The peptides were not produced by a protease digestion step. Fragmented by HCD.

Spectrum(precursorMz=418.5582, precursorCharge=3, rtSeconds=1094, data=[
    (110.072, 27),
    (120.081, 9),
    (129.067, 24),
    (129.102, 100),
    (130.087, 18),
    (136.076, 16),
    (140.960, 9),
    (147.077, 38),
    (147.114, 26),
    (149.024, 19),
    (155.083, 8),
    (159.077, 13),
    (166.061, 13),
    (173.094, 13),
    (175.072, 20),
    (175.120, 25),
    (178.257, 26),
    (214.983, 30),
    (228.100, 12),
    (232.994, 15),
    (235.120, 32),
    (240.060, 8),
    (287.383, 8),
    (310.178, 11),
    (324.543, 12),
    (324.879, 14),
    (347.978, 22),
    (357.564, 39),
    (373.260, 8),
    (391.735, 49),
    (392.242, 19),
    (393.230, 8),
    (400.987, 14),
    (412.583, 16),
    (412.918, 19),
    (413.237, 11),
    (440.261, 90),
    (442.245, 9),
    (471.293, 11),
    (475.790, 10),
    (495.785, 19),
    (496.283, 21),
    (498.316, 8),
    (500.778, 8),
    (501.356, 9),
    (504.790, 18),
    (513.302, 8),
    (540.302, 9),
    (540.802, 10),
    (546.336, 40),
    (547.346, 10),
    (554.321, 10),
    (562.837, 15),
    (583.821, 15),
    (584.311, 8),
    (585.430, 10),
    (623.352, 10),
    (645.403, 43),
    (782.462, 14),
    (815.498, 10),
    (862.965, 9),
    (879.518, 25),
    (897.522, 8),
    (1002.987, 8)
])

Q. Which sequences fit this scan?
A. SSAEPHVSGVKR
Assignment confidence: 0.99

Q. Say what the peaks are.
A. 110.072 imm. H, 147.077 a2, 175.072 b2, 175.120 y1, 228.100 b3-18, 391.735 y7^2, 440.261 y8^2, 495.785 y9-18^2, 496.283 y9-18^2 iso1, 504.790 y9^2, 540.302 y10^2, 540.802 y10^2 iso1, 546.336 y5, 583.821 y11^2, 645.403 y6, 782.462 y7, 879.518 y8

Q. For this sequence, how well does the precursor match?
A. The mass error is +0.3 ppm, as the calculated m/z is 418.5581.

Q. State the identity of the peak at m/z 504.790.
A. m/z 504.790 corresponds to y9^2, i.e. the last 9 residues (EPHVSGVKR), charge 2+.

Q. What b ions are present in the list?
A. b2.

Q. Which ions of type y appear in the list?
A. y1, y5, y6, y7, y8, y9, y10 and y11.